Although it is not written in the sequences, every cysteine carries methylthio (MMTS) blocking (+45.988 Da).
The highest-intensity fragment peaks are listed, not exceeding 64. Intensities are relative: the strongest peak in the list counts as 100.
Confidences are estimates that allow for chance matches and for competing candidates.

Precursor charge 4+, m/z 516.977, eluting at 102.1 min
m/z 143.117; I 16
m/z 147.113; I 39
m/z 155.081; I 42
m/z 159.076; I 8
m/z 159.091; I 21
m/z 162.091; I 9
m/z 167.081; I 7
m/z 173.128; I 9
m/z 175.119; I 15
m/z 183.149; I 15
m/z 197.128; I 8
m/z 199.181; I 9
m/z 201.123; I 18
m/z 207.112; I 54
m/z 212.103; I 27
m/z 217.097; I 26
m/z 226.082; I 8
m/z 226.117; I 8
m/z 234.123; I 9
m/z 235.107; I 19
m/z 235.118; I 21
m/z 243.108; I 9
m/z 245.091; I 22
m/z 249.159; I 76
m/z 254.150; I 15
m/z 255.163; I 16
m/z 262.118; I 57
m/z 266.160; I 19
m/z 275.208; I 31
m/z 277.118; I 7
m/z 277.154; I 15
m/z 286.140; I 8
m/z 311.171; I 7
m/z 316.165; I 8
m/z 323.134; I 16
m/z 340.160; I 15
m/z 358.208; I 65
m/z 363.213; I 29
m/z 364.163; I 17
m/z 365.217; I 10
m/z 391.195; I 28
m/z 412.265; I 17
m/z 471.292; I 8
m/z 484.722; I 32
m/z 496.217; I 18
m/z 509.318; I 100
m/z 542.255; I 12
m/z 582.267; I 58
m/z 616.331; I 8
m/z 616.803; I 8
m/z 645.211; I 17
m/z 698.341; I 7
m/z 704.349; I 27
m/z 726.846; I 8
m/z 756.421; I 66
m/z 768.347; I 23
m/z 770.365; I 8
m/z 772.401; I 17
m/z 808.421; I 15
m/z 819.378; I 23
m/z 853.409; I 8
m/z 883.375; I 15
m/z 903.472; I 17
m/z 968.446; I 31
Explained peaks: 147.113 -> y1+ | 275.208 -> y2+ | 412.265 -> y3+ | 509.318 -> y4+ | 255.163 -> y4++ | 853.409 -> y7+ | 968.446 -> y8+ | 484.722 -> y8++ | 235.107 -> b2+ | 496.217 -> b4+ | 645.211 -> b5+ | 217.097 -> b2-H2O+ | 364.163 -> b3-H2O+ | 207.112 -> a2+ | 340.160 -> internal PNQ | 363.213 -> internal PHK
Best candidate: FSFNCPNQIDNDDPHKK
Reliability: 99%
Modifications: only the fixed ones | Calculated mass: 2063.8829 Da | Bonds covered: 9 of 16 | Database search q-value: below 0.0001 | Species: Saccharomyces cerevisiae | Observed mass: 2063.879 Da | Residues the ladder does not order: F1-S2, F3-N4, P6-I9, N11-D13

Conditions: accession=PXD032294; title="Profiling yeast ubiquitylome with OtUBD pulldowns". Taxonomy: Saccharomyces cerevisiae. The sample: material: whole cell lysate, affinity pulldown eluate; medium: YPD; time: mid-exponential phase. The sample was digested using trypsin. The instrument was Q Exactive.